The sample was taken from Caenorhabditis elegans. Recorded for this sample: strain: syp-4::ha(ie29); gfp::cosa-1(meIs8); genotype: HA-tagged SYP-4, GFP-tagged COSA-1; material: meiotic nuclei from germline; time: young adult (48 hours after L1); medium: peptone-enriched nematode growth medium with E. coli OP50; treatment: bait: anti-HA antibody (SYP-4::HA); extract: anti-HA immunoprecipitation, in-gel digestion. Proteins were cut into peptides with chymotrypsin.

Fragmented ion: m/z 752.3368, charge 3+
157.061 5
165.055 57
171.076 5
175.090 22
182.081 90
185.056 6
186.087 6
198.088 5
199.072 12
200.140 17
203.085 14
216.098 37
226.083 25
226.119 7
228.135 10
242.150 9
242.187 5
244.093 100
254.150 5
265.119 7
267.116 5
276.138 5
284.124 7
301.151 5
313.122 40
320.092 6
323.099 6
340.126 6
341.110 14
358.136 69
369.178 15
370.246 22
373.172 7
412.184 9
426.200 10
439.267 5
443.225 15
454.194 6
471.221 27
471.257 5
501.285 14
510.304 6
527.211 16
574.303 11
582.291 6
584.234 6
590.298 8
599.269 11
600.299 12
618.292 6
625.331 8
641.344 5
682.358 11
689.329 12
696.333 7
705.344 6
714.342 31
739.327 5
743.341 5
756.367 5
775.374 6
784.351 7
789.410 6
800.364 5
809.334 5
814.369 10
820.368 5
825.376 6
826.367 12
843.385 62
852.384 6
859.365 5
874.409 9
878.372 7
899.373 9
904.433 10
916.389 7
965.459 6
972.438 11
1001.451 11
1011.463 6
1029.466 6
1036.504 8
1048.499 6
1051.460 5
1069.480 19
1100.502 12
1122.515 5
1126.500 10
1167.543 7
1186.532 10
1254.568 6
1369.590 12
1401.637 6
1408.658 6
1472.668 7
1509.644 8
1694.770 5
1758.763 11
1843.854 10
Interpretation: NENIKDEPEGQDGM(+15.99)KGIAMY 0.99
Precursor mass error: +0.2 ppm | Explained intensity: 63% | Bonds covered: 13 of 19 | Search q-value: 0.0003 | Protein: WD_REPEATS_REGION domain-containing protein (pwp-1, Q9NAQ2) | Protein positions: 88-107 | Protein's organism: Caenorhabditis elegans | Precursor neutral mass: 2253.989 Da
Annotated peaks:
* 175.090 = int(AM-28)
* 182.081 = y1
* 186.087 = int(GQ)
* 200.140 = int(NI-28)
* 203.085 = int(AM)
* 216.098 = a2
* 226.083 = b2-18
* 228.135 = int(NI)
* 242.150 = int(GIA)
* 242.187 = int(IK)
* 244.093 = b2
* 276.138 = int(M(+15.99)K)
* 284.124 = int(PEG)
* 313.122 = y2
* 320.092 = int(DGM(+15.99))
* 340.126 = b3-18
* 341.110 = b3-17
* 358.136 = b3
* 370.246 = int(KGIA)
* 373.172 = int(KDE)
* 412.184 = int(PEGQ)
* 443.225 = a4
* 454.194 = b4-17
* 471.221 = b4
* 471.257 = int(NIKD)
* 527.211 = int(PEGQD)
* 582.291 = b5-17
* 584.234 = int(PEGQDG)
* 682.358 = y6
* 696.333 = b6-18
* 714.342 = b6
* 825.376 = b7-18
* 826.367 = b7-17
* 843.385 = b7
* 1001.451 = y9
* 1069.480 = b9
* 1126.500 = b10
* 1186.532 = y11
* 1254.568 = b11
* 1369.590 = b12
* 1509.644 = b14-64
* 1694.770 = b16-64
* 1758.763 = b16